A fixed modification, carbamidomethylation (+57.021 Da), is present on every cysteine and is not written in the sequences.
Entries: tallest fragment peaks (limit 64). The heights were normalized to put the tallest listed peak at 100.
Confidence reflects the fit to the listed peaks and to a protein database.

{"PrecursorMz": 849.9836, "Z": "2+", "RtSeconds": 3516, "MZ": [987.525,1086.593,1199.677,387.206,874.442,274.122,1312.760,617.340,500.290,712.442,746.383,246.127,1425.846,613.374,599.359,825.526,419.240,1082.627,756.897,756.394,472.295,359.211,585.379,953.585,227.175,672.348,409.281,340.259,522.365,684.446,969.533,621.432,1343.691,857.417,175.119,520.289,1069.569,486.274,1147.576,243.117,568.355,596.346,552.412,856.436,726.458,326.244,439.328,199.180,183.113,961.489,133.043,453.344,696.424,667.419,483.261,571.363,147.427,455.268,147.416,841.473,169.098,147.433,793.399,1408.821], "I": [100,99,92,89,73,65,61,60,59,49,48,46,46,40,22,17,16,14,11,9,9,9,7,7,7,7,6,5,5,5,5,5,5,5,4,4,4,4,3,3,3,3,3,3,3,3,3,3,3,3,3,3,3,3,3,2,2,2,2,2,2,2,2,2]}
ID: CIIILVLQEPTPFR
How sure: very high
Lower-ranked matches: none
PTMs: only the fixed ones
Elemental formula: C79H131N19O20S
Monoisotopic mass: 1697.9538 Da
Order not shown by the fragments: C1-I2, P12-F13
Peaks accounted for:
| m/z | ion |
|---|---|
| 133.043 | a1 |
| 175.119 | y1 |
| 199.180 | II-CO internal |
| 227.175 | II internal |
| 246.127 | a2 |
| 274.122 | b2 |
| 326.244 | ILV internal |
| 340.259 | III internal |
| 359.211 | a3 |
| 387.206 | b3 |
| 419.240 | y3 |
| 439.328 | IILV internal |
| 453.344 | IIIL internal |
| 472.295 | a4 |
| 500.290 | b4 |
| 520.289 | y4 |
| 585.379 | a5 |
| 613.374 | b5 |
| 617.340 | y5 |
| 684.446 | a6 |
| 712.442 | b6 |
| 746.383 | y6 |
| 825.526 | b7 |
| 841.473 | prec-NH3++ |
| 856.436 | y7-H2O |
| 857.417 | y7-NH3 |
| 874.442 | y7 |
| 953.585 | b8 |
| 987.525 | y8 |
| 1069.569 | y9-NH3 |
| 1082.627 | b9 |
| 1086.593 | y9 |
| 1199.677 | y10 |
| 1312.760 | y11 |
| 1408.821 | y12-NH3 |
| 1425.846 | y12 |

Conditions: Recorded for this sample: run type: standard. Frag. method: HCD. No biological sample was used; the peptides were synthesised.